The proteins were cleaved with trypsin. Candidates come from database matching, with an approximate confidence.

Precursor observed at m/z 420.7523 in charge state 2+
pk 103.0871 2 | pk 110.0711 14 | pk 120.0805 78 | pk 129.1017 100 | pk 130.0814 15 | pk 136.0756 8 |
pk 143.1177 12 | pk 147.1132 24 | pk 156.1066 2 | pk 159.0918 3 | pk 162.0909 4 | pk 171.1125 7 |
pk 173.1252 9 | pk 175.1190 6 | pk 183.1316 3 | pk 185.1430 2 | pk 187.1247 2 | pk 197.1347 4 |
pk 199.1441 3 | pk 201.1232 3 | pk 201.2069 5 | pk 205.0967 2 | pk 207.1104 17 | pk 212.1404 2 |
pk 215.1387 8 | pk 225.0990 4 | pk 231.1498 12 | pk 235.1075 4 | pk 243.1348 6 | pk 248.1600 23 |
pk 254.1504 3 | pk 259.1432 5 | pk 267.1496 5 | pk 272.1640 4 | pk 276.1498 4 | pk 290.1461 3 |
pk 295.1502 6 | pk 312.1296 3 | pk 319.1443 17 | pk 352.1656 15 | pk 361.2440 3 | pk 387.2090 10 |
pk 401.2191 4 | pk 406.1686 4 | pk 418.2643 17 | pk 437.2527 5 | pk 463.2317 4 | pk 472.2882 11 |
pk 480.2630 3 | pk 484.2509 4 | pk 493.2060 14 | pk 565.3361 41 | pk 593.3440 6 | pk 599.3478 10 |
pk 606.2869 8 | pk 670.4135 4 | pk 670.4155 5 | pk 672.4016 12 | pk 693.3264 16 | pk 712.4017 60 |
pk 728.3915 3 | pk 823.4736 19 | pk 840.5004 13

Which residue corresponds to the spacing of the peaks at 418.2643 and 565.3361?
The spacing comes out at 147.0718. That corresponds to phenylalanine (F), residue mass 147.0684.

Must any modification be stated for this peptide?
The answer is no.

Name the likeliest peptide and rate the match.
KFFGLTK
Conf.: 99%
Competing matches: none close

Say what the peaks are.
* 129.1017 = y1-H2O
* 120.0805 = immonium F
* 712.4017 = y6
* 565.3361 = y5
* 147.1132 = y1
* 248.1600 = y2
* 418.2643 = y4
* 352.1656 = int. FFG
* 840.5004 = p
* 593.3440 = b5
* 259.1432 = b2-NH3
* 463.2317 = b4-NH3
* 480.2630 = b4
* 201.1232 = y4-NH3(2+)
* 361.2440 = y3

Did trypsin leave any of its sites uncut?
The count is 1, after K1.

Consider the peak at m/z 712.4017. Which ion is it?
The peak at m/z 712.4017 is y6: the last 6 residues (FFGLTK), charge 1+.

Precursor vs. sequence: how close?
Error -0.6 ppm vs. calculated m/z 420.7525.

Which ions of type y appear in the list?
y1, y2, y3, y4, y5 and y6.